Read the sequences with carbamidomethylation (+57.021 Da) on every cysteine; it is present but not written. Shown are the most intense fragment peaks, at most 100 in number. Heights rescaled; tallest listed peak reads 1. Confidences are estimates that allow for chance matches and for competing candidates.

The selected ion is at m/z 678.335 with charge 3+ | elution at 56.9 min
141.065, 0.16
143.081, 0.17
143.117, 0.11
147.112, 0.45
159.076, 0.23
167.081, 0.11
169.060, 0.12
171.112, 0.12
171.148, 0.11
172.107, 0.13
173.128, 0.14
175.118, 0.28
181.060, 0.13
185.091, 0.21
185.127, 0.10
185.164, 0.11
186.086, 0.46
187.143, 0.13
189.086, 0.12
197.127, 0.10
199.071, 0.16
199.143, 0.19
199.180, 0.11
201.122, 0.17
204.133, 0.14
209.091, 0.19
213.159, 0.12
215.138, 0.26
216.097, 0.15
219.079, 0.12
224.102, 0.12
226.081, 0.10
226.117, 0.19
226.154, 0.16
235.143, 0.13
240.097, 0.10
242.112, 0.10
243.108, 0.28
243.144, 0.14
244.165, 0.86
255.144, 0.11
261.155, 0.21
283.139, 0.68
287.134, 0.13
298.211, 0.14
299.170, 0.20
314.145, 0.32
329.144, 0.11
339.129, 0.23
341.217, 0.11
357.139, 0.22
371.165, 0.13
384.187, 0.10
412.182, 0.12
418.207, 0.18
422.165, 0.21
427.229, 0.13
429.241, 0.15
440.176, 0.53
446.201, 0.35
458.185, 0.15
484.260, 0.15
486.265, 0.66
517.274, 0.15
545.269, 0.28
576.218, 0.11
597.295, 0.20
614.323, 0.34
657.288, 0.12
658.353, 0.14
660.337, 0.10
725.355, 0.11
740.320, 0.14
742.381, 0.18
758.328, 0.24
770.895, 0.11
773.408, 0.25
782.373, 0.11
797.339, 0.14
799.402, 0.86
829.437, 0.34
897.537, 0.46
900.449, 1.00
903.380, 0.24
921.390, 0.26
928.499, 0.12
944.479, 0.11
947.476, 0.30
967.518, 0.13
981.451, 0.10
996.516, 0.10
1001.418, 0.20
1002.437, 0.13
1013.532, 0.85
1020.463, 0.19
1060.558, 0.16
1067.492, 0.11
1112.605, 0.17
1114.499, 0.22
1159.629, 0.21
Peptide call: ESGTTPGQYVLTGQQGGQPK (99%)
Elemental formula: C86H137N25O32; Cleavages seen: 11 of 19; From protein: SHC-transforming protein 1 (SHC1, A0A671WEU5)
Annotation:
147.112	y1 +K
244.165	y2 +P
429.241	y4 +GQ
486.265	y5 +G
614.323	y6 +Q
742.381	y7 +Q
799.402	y8 +G
900.449	y9 +T
1013.532	y10 +L
1112.605	y11 +V
758.328	b8
921.390	b9 +Y
1020.463	b10 +V
226.154	y2-H2O
597.295	y6-NH3
725.355	y7-NH3
782.373	y8-NH3
770.895	y15-NH3^2
199.071	b2-H2O
357.139	b4-H2O
458.185	b5-H2O
740.320	b8-H2O
903.380	b9-H2O
189.086	a2
243.108	internal-QGG
283.139	internal-PGQ
287.134	internal-TGQ
314.145	internal-GQQ
371.165	internal-GQQG
384.187	internal-TPGQ
446.201	internal-PGQY
545.269	internal-PGQYV
658.353	internal-PGQYVL

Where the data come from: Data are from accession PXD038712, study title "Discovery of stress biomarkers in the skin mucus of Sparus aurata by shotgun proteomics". Origin (species): Sparus aurata. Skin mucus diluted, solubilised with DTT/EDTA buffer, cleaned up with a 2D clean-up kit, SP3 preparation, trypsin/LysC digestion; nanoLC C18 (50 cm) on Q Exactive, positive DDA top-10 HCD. Sample conditions: material: skin mucus; treatment: hypoxia. Proteolysis was carried out with trypsin. MS instrument: Q Exactive.